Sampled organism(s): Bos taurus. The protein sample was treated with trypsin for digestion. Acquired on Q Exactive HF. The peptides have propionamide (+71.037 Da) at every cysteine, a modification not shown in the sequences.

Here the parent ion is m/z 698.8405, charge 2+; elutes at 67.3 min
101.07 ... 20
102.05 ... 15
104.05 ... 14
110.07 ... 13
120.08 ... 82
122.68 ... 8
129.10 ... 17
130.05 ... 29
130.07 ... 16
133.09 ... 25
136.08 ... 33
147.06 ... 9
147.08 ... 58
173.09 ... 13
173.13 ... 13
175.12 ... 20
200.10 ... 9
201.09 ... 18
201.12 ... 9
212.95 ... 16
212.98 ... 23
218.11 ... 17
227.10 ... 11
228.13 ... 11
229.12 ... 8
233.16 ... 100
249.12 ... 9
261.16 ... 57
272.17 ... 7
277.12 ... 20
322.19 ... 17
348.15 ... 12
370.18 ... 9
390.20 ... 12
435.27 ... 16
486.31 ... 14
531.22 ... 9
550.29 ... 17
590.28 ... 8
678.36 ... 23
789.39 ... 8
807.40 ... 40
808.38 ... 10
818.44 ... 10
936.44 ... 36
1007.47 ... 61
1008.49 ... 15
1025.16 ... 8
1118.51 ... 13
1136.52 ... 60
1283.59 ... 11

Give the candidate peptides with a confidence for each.
LFEAEEQDLFR (confidence 99%)

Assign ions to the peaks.
immonium Q (101.07), immonium E (102.05), immonium F (120.08), int(EA-28) (173.09), y1 (175.12), int(EA) (201.09), int(DL-28) (201.12), int(DL) (229.12), a2 (233.16), int(FE-28) (249.12), b2 (261.16), int(FE) (277.12), y2 (322.19), int(FEA) (348.15), b3 (390.20), y3 (435.27), y4 (550.29), b5 (590.28), y5 (678.36), y6-18 (789.39), y6 (807.40), y7 (936.44), y8 (1007.47), y9-18 (1118.51), y9 (1136.52), y10 (1283.59)

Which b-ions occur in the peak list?
b2, b3 and b5.

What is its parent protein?
EH domain containing 3 (EHD3, A5D7E1), residues 270 to 280.

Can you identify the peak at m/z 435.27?
m/z 435.27: y3, the last 3 residues (LFR), charge 1+.